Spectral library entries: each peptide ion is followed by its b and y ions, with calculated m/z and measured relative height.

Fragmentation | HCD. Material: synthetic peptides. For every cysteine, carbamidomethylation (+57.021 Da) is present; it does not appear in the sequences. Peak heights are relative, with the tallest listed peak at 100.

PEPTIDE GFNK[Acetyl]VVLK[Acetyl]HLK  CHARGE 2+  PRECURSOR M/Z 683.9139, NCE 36
147.113 | 15 (y1)
205.097 | 18 (b2)
260.197 | 16 (y2)
319.140 | 17 (b3)
397.256 | 66 (y3)
489.246 | 43 (b4)
524.847 | 5 (y8²⁺)
567.361 | 47 (y4)
581.869 | 2 (y9²⁺)
588.314 | 7 (b5)
680.445 | 56 (y5)
687.382 | 3 (b6)
779.514 | 100 (y6)
878.582 | 76 (y7)
1048.688 | 22 (y8)
1162.731 | 10 (y9)

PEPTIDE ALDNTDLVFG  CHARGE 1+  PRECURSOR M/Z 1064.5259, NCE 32
185.128 | 32 (b2)
223.108 | 10 (y2)
300.155 | 48 (b3)
322.176 | 2 (y3)
414.198 | 27 (b4)
515.246 | 48 (b5)
630.273 | 100 (b6)
743.357 | 31 (b7)
842.425 | 8 (b8)

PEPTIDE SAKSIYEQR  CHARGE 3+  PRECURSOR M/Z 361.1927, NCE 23
159.076 | 6 (b2)
175.119 | 15 (y1)
287.171 | 4 (b3)
298.145 | 18 (y4²⁺)
303.178 | 60 (y2)
374.203 | 10 (b4)
432.220 | 100 (y3)
462.251 | 19 (y7²⁺)
487.287 | 49 (b5)
497.769 | 10 (y8²⁺)
595.283 | 38 (y4)
650.351 | 10 (b6)
708.367 | 3 (y5)
795.400 | 10 (y6)

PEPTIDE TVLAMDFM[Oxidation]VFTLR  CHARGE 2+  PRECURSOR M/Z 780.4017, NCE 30
175.119 | 18 (y1)
201.123 | 100 (b2)
288.203 | 8 (y2)
314.207 | 48 (b3)
385.245 | 17 (b4)
389.251 | 18 (y3)
465.249 | 4 (y7²⁺)
536.319 | 30 (y4)
588.283 | 7 (y9²⁺)
635.388 | 21 (y5)
680.344 | 3 (y11²⁺)
782.423 | 9 (y6)
929.491 | 20 (y7)
1044.518 | 36 (y8)
1175.559 | 40 (y9)
1246.596 | 35 (y10)
1359.680 | 20 (y11)

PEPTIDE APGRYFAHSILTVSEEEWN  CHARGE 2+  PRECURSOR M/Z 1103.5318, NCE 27
133.061 | 4 (y1)
319.140 | 21 (y2)
494.243 | 5 (b9²⁺)
550.785 | 7 (b10²⁺)
577.225 | 4 (y4)
607.327 | 11 (b11²⁺)
657.851 | 14 (b12²⁺)
692.352 | 7 (b6)
707.385 | 8 (b13²⁺)
750.902 | 9 (b14²⁺)
763.389 | 16 (b7)
793.300 | 10 (y6)
815.423 | 11 (b15²⁺)
879.944 | 31 (b16²⁺)
900.448 | 24 (b8)
944.465 | 100 (b17²⁺)
987.480 | 9 (b9)
993.416 | 8 (y8)
1019.487 | 11 (y17²⁺)
1037.505 | 50 (b18²⁺)
1068.013 | 6 (y18²⁺)
1100.564 | 30 (b10)
1106.500 | 6 (y9)
1213.648 | 32 (b11)
1314.695 | 11 (b12)
1413.764 | 34 (b13)
1443.675 | 5 (y12)
1500.796 | 3 (b14)
1629.838 | 5 (b15)
1887.924 | 5 (b17)

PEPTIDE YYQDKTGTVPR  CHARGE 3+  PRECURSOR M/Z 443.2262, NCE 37
175.119 | 24 (y1)
272.172 | 55 (y2)
327.134 | 3 (b2)
371.240 | 17 (y3)
379.730 | 7 (y7²⁺)
437.243 | 4 (y8²⁺)
472.288 | 17 (y4)
501.272 | 4 (y9²⁺)
529.309 | 88 (y5)
582.804 | 6 (y10²⁺)
630.357 | 100 (y6)
758.452 | 35 (y7)
873.479 | 39 (y8)
1001.537 | 2 (y9)

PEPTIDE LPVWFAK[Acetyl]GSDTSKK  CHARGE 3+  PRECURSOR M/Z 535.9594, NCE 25
147.113 | 2 (y1)
211.144 | 15 (b2)
333.177 | 2 (y6²⁺)
361.688 | 8 (y7²⁺)
446.740 | 8 (y8²⁺)
463.287 | 6 (y4)
482.259 | 6 (y9²⁺)
555.793 | 15 (y10²⁺)
578.314 | 6 (y5)
643.360 | 2 (b5)
648.833 | 65 (y11²⁺)
665.346 | 6 (y6)
698.367 | 83 (y12²⁺)
714.397 | 2 (b6)
722.368 | 27 (y7)
746.893 | 100 (y13²⁺)
892.473 | 2 (y8)
963.511 | 2 (y9)
1110.579 | 2 (y10)

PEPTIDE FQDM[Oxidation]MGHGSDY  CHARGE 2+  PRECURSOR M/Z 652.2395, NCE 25
182.081 | 11 (y1)
276.134 | 43 (b2)
297.108 | 10 (y2)
384.140 | 1 (y3)
391.161 | 11 (b3)
441.162 | 3 (y4)
504.189 | 4 (b9²⁺)
538.197 | 5 (b4)
561.703 | 28 (b10²⁺)
578.221 | 8 (y5)
578.705 | 12 (y10²⁺)
635.242 | 29 (y6)
669.237 | 3 (b5)
766.282 | 15 (y7)
863.317 | 6 (b7)
913.318 | 13 (y8)
920.339 | 2 (b8)
1007.371 | 5 (b9)
1028.345 | 100 (y9)
1122.398 | 6 (b10)
1156.403 | 7 (y10)